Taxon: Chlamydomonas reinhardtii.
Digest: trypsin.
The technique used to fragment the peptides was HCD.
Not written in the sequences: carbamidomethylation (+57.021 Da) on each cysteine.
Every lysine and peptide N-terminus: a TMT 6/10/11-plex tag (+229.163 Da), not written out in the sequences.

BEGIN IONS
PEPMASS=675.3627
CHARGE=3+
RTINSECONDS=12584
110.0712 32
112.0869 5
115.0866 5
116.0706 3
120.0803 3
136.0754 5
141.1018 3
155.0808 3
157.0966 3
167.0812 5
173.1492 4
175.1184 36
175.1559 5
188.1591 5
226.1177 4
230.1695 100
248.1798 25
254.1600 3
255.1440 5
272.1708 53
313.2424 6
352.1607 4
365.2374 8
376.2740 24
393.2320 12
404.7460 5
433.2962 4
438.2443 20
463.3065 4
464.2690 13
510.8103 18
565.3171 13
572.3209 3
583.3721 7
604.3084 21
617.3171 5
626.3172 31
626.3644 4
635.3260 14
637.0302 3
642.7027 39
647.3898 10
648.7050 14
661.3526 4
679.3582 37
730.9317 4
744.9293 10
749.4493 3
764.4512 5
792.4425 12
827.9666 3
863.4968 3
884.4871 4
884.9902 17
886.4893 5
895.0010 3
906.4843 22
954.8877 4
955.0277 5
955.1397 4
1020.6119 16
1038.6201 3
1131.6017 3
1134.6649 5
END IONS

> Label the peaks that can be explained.
y1 +R at 175.1184, y2 +P at 272.1708, b1 +Y at 393.2320, b2 +A at 464.2690, b3 +T at 565.3171, b4 +N at 679.3582, b5 +L at 792.4425, b6 +N at 906.4843, b8 +PQ at 1131.6017, b9²⁺ +K at 744.9293, y2-H2O at 254.1600, y2-NH3 at 255.1440, y4-H3PO4 at 438.2443, y7-H3PO4 at 1020.6119, y7-H3PO4²⁺ at 510.8103, b4-H2O at 661.3526, b11-H3PO4²⁺ at 827.9666, a1 at 365.2374, a5 at 764.4512, parent-H3PO4³⁺ at 642.7027, internal PQ at 226.1177, internal PQK at 583.3721, imm R-NH3 at 112.0869, imm Y at 136.0754, tag ion at 230.1695

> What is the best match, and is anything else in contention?
- YATNLNPQKPS(ph)PR	99%

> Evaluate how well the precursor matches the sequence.
The deviation from the calculated m/z of 675.3625 is +0.2 ppm.